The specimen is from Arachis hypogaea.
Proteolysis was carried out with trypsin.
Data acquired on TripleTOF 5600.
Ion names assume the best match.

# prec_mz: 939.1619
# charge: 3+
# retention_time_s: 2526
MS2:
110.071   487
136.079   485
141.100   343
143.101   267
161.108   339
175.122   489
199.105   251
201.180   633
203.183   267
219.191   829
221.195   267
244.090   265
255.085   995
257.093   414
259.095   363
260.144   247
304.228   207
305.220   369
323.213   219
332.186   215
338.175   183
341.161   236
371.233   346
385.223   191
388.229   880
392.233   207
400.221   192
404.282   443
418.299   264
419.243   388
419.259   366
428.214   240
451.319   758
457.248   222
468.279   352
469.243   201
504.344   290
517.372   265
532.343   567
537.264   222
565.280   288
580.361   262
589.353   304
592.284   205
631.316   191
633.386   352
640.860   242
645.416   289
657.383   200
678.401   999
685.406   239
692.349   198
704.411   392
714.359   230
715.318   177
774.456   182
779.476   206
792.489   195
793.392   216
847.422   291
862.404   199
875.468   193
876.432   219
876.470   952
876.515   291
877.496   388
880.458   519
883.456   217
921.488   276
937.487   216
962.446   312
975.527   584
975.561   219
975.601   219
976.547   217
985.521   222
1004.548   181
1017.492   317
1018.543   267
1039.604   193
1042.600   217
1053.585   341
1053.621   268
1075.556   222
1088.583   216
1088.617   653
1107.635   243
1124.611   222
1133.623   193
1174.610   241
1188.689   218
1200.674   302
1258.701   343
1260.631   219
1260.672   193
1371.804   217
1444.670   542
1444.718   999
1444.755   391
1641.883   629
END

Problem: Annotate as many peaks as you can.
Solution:
mz,ion
175.122,y1
678.401,y6
793.392,y7
880.458,y8
1017.492,y9
1260.631,y12
1444.718,y14
419.259,b1
532.343,b2
633.386,b3
704.411,b4
876.470,b6
975.527,b7
1088.617,b8
1258.701,b10
1371.804,b11
714.359,y14-NH3²⁺
1133.623,y23-H2O²⁺
504.344,a2
244.090,internal AGD
428.214,internal PSSGV
110.071,immonium H

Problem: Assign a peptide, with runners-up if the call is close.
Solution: (+304.21)-NITAGDVLIGLPSSGVHSN(+0.98)GFSLVR (confidence 98%)

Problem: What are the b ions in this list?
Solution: b1, b2, b3, b4, b6, b7, b8, b10 and b11.